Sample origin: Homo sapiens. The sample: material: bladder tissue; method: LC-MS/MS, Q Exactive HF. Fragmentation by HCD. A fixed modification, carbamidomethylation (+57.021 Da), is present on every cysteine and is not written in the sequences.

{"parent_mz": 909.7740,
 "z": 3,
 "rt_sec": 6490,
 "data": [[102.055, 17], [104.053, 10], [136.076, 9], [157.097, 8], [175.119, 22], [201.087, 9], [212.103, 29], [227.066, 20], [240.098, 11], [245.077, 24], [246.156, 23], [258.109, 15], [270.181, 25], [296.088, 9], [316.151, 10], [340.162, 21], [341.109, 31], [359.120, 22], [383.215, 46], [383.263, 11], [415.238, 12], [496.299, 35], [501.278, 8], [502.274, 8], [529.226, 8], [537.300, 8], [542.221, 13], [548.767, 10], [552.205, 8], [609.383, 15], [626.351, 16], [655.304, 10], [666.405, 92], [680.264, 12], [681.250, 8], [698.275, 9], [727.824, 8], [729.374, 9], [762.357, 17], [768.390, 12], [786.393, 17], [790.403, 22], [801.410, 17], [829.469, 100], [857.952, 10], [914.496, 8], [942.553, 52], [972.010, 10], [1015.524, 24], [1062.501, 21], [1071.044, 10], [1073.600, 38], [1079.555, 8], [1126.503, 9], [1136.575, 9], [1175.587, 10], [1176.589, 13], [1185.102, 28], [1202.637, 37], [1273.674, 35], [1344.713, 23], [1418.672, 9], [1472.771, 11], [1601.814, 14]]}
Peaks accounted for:
175.119	y1 +R
246.156	y2 +A
383.215	y3 +H
496.299	y4 +I
609.383	y5 +L
666.405	y6 +G
829.469	y7 +Y
415.238	y7^2
942.553	y8 +L
1073.600	y9 +M
537.300	y9^2
1202.637	y10 +E
1273.674	y11 +A
1344.713	y12 +A
1472.771	y13 +Q
1601.814	y14 +E
801.410	y14^2
857.952	y15^2 +I
914.496	y16^2 +L
972.010	y17^2 +D
1015.524	y18^2 +S
1079.555	y19^2 +Q
1136.575	y20^2 +N
1185.102	y21^2 +P
790.403	y21^3
245.077	b2 +ED
359.120	b3 +N
698.275	b6 +PNQ
1126.503	b10
1071.044	y19-NH3^2
1176.589	y21-NH3^2
227.066	b2-H2O
341.109	b3-H2O
552.205	b5-H2O
680.264	b6-H2O
681.250	b6-NH3
102.055	a1
201.087	int(AE)
212.103	int(NP)
240.098	int(EQ-H2O)
258.109	int(EQ)
316.151	int(SDL)
340.162	int(PNQ)
542.221	int(PNQSD)
655.304	int(PNQSDL)
104.053	immonium M
136.076	immonium Y
Match: EDNPNQSDLIEQAAEMLYGLIHAR
Confidence in the match: high
Modifications: none
Monoisotopic mass: 2726.2970 Da
Precursor error: +1.2 ppm
Explained intensity: 83%
Bond coverage: 22 of 23
Source protein: Casein kinase II subunit beta (CSNK2B, P67870)
Protein's organism: Homo sapiens